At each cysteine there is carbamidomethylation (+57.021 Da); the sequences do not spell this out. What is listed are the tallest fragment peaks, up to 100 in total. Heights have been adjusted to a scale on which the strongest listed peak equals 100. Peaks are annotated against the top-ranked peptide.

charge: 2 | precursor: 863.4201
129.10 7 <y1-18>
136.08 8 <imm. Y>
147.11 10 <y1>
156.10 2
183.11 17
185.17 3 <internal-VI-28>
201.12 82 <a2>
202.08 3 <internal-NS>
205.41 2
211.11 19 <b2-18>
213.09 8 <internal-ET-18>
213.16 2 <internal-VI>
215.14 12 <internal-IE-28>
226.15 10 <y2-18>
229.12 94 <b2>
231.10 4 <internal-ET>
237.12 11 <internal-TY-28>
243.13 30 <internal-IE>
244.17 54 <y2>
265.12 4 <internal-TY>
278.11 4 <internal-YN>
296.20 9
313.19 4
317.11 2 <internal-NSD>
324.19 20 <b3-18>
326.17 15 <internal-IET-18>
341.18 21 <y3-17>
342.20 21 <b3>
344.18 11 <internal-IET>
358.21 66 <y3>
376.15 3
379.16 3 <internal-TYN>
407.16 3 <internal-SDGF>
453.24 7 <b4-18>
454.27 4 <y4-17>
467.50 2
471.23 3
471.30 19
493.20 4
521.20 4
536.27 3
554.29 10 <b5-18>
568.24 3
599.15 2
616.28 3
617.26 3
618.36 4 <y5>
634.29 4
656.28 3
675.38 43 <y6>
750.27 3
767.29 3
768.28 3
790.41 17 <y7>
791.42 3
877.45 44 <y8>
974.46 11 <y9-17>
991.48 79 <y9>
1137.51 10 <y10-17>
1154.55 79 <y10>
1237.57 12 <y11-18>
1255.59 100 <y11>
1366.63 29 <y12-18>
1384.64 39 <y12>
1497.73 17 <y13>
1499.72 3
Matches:
1. EVIETYNSDGFINPK | 99%
Formula: C77H116N18O27; Calculated monoisotopic mass: 1724.8257 Da; Share of listed intensity explained: 91%; Bonds covered: 12 of 14; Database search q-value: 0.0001; Protein match: Pyruvate dehydrogenase [acetyl-transferring]-phosphatase 1, mitochondrial (LOC113494035, A0A7E5VI10); Protein's organism: Trichoplusia ni

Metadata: Organisms in this study: Spodoptera frugiperda and Trichoplusia ni. Conditions of this sample: strain: High Five; material: cells; extract: tryptic peptides, high pH reversed-phase prefractionated; method: MaxQuant Andromeda peak list, HCD FTMS. Cleaved with trypsin. Note that fragments of known charge are reported as if singly charged.